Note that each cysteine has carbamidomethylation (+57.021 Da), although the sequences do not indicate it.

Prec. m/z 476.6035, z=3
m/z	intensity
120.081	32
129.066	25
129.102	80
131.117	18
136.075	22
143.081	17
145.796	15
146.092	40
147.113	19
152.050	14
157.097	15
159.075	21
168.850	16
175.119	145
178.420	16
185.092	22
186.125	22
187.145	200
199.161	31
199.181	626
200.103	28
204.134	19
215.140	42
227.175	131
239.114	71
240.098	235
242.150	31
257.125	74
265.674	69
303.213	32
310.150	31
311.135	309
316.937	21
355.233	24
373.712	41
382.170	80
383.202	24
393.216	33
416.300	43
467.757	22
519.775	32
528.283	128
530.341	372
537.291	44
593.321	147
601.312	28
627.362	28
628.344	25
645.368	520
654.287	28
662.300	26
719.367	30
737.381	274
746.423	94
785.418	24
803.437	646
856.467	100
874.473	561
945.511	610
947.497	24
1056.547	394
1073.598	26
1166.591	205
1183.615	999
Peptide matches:
  LIQQAAGTN(deam)NLKR (confidence 99%)
Share of listed intensity explained: 72%
Backbone bonds with an ion: 11 of 12
Observed mass: 1426.789 Da
Order taken from the database: none
Assignments:
175.119 y1+ +R
303.213 y2+ +K
416.300 y3+ +L
530.341 y4+ +N
265.674 y4++
645.368 y5+ +N(deam)
746.423 y6+ +T
373.712 y6++
803.437 y7+ +G
874.473 y8+ +A
945.511 y9+ +A
537.291 y10++ +Q
601.312 y11++ +Q
227.175 b2+ +LI
355.233 b3+ +Q
628.344 y5-NH3+
785.418 y7-H2O+
393.216 y7-H2O++
856.467 y8-H2O+
1056.547 y10-NH3+
528.283 y10-H2O++
1183.615 y11-H2O+
199.181 a2+
129.066 internal-AG
143.081 internal-AA
159.075 internal-GT
200.103 internal-QA
242.150 internal-IQ
257.125 internal-QQ

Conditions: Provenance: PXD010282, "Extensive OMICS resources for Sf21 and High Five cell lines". Species listed for the study: Spodoptera frugiperda and Trichoplusia ni. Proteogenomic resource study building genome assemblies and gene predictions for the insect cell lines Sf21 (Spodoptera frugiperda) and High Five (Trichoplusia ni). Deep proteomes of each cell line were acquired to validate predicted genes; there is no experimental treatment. Recorded for this sample: strain: High Five; material: cells; extract: tryptic peptides, high pH reversed-phase prefractionated; method: MaxQuant Andromeda peak list, HCD FTMS. Enzyme: trypsin. These are deconvoluted peaks, so an ion of higher charge, the precursor included, can appear at its 1+ m/z.